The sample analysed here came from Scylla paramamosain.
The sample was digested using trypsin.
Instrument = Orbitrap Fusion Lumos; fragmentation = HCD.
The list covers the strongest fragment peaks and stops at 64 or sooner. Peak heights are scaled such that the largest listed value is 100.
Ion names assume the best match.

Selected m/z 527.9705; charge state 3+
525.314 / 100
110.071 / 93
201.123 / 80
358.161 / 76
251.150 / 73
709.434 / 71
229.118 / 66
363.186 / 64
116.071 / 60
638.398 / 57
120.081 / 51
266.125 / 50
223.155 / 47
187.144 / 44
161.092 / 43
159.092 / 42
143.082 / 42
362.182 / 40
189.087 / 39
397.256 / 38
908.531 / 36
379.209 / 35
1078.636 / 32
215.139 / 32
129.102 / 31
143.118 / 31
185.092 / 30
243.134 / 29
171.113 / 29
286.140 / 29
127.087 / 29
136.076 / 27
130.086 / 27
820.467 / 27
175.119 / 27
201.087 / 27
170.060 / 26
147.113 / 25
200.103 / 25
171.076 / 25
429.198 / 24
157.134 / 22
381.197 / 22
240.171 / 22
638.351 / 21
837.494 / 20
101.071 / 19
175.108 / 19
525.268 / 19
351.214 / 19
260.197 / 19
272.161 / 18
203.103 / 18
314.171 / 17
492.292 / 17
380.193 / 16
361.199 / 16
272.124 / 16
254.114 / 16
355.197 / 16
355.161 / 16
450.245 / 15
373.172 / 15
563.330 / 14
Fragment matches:
* 147.113 = y1
* 260.197 = y2
* 397.256 = y3
* 525.314 = y5
* 638.398 = y6
* 709.434 = y7
* 837.494 = y8
* 908.531 = y9
* 1078.636 = y11
* 189.087 = b2
* 129.102 = y1-H2O
* 130.086 = y1-NH3
* 820.467 = y8-NH3
* 171.076 = b2-H2O
* 272.124 = b3-H2O
* 373.172 = b4-H2O
* 161.092 = a2
* 266.125 = internal GAH
* 272.161 = internal TIG
* 379.209 = internal IGAH
* 101.071 = imm(Q)
* 110.071 = imm(H)
Sequence: STTTIGLAQAIGAHLK
ID confidence: almost certain
Mods: none
Elemental formula: C69H120N20O22
Mass error: +0.7 ppm
Explained intensity: 38%
Bond coverage: 10 of 15
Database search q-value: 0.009
Source protein: C-1-tetrahydrofolate synthase, cytoplasmic (O3P69_012202, A0AAW0TC43)
Location: 465-480
Taxon: Scylla paramamosain
Order taken from the database: S1-T2, T3-I5, G6-L7, G12-A13